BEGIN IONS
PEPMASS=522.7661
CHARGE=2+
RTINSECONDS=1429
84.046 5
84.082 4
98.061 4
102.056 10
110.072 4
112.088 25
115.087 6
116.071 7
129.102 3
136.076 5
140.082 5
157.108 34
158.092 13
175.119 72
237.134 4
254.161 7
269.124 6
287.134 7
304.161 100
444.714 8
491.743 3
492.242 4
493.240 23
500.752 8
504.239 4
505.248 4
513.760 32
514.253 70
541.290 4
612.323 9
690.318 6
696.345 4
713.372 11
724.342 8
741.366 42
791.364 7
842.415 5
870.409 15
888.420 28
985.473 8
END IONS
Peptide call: RPTWAEER (confidence 99%)
Monoisotopic mass: 1043.5148 Da; Matched intensity: 84%; Cleavages seen: 7 of 7; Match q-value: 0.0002; Species: Homo sapiens; Measured neutral mass: 1043.518 Da; Order taken from the database: none
Interpreted peaks: 84.046 is E-H2O immonium, 102.056 is E immonium, 112.088 is R-NH3 immonium, 157.108 is y1-H2O, 158.092 is y1-NH3, 175.119 is y1, 237.134 is b2-NH3, 254.161 is b2, 287.134 is y2-NH3, 304.161 is y2, 444.714 is y7(2+), 504.239 is y4, 513.760 is precursor-H2O(2+), 514.253 is precursor-NH3(2+), 541.290 is b4, 612.323 is b5, 690.318 is y5, 713.372 is a6, 724.342 is b6-NH3, 741.366 is b6, 791.364 is y6, 842.415 is a7, 870.409 is b7, 888.420 is y7

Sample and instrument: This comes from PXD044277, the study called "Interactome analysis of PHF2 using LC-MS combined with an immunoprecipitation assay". Organism of origin: Homo sapiens. The study seeks proteins that interact with the histone demethylase PHF2 in liver cancer cells. HepG2 cells expressing Flag/SBP-tagged PHF2 were lysed, and PHF2 complexes were pulled down with either anti-Flag or streptavidin affinity beads, then identified by LC-MS/MS. Sample details: strain: HepG2; material: cells; genotype: overexpression of Flag/SBP-tagged PHF2; extract: anti-Flag affinity pull-down; treatment: bait: Flag/SBP-PHF2. Digestion: trypsin. The mass spectrometer used was Q Exactive, with HCD as the fragmentation method.